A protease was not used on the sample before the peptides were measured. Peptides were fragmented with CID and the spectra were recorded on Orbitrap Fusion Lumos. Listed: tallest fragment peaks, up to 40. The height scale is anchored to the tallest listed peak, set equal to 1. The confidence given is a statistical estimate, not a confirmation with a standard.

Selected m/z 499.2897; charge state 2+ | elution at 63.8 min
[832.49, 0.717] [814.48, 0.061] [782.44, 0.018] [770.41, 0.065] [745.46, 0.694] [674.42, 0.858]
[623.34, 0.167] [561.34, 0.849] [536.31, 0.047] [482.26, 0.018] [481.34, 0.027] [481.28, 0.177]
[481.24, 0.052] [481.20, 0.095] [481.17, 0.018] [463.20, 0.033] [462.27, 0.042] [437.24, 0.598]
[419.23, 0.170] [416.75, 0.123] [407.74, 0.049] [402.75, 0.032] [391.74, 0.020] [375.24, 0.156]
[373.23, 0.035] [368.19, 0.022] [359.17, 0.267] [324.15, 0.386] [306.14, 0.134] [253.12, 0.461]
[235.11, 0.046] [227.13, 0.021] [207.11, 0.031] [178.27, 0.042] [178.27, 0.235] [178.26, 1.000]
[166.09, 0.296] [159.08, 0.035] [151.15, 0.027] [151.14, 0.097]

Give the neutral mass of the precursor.
996.565 Da, calculated as (m/z − 1.00728) × 2.

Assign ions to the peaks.
166.09 is y1 +F, 253.12 is y2 +S, 324.15 is y3 +A, 437.24 is y4 +I, 536.31 is y5 +V, 623.34 is y6 +S, 770.41 is y7 +F, 375.24 is b3 +KVF, 462.27 is b4 +S, 561.34 is b5 +V, 674.42 is b6 +I, 745.46 is b7 +A, 373.23 is b7++, 832.49 is b8 +S, 416.75 is b8++, 235.11 is y2-H2O, 306.14 is y3-H2O, 419.23 is y4-H2O, 814.48 is b8-H2O, 407.74 is b8-H2O++, 159.08 is int AS

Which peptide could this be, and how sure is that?
KVFSVIASF
Probability: 0.99
Could also be: -

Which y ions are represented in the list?
y1, y2, y3, y4, y5, y6 and y7.

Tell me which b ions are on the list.
b3, b4, b5, b6, b7 and b8.

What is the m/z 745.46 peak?
m/z 745.46 is b7: the first 7 residues (KVFSVIA), charge 1+.

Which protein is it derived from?
Iron-responsive element-binding protein 2 (IREB2, P48200), residues 932 to 940.